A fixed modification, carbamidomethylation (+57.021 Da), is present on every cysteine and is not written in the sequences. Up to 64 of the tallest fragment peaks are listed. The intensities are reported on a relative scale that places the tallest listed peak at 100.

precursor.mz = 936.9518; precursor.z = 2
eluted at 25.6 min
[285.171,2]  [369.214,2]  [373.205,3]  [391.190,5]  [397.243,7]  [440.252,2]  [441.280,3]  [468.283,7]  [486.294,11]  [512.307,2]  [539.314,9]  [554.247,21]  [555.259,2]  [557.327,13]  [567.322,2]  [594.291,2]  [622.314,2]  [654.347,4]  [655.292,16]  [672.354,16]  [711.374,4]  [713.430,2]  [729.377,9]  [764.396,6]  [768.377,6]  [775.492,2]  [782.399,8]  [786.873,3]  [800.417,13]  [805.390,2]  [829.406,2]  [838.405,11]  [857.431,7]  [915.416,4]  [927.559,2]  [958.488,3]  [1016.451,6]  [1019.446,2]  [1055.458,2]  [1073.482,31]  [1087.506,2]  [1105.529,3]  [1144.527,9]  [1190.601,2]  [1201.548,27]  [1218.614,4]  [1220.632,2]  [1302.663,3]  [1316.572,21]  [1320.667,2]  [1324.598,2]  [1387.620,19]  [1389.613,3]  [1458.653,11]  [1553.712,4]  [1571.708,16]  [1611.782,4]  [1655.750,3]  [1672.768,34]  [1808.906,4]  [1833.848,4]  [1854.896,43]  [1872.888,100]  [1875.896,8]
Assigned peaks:
- y3 +EDK, 391.190
- y4 +Y, 554.247
- y5 +T, 655.292
- y6 +L, 768.377
- y7 +M[Oxidation], 915.416
- y8 +T, 1016.451
- y9 +G, 1073.482
- y10 +A, 1144.527
- y11 +G, 1201.548
- y12 +D, 1316.572
- y13 +A, 1387.620
- y14 +A, 1458.653
- y15 +L, 1571.708
- y16 +T, 1672.768
- b5, 486.294
- b6 +A, 557.327
- b7 +D, 672.354
- b8 +G, 729.377
- b9 +A, 800.417
- b10 +G, 857.431
- b11 +T, 958.488
- b12 +M[Oxidation], 1105.529
- b13 +L, 1218.614
- b16 +TYE, 1611.782
- y9-H2O, 1055.458
- y15-H2O, 1553.712
- y16-NH3, 1655.750
- b4-H2O, 397.243
- b5-H2O, 468.283
- b6-H2O, 539.314
- b7-H2O, 654.347
- b8-H2O, 711.374
- b9-H2O, 782.399
- b12-H2O, 1087.506
- prec, 1872.888
Candidates:
1. TVTLAADGAGTM[Oxidation]LTYEDK (prob. 99%)
Chemical formula: C79H129N19O31S
Calculated mass: 1871.8823 Da
Share of listed intensity explained: 78%
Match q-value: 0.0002
Peptide ends: one end was not made by the enzyme
Order not fixed by the main ion series: T1-V2, D17-K18

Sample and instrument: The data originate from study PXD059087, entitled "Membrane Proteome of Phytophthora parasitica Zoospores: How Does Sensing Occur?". Source organism: Phytophthora nicotianae. Experimental condition: material: zoospore cell body membrane fraction; time: zoospore stage; medium: V8 liquid medium, then 2% water agar for 7 days, zoospores released in water; extract: membrane-enriched (Mem-PER), SDS-PAGE gel band in-gel tryptic digest. Digestion protease: trypsin. Spectrometer: timsTOF Pro.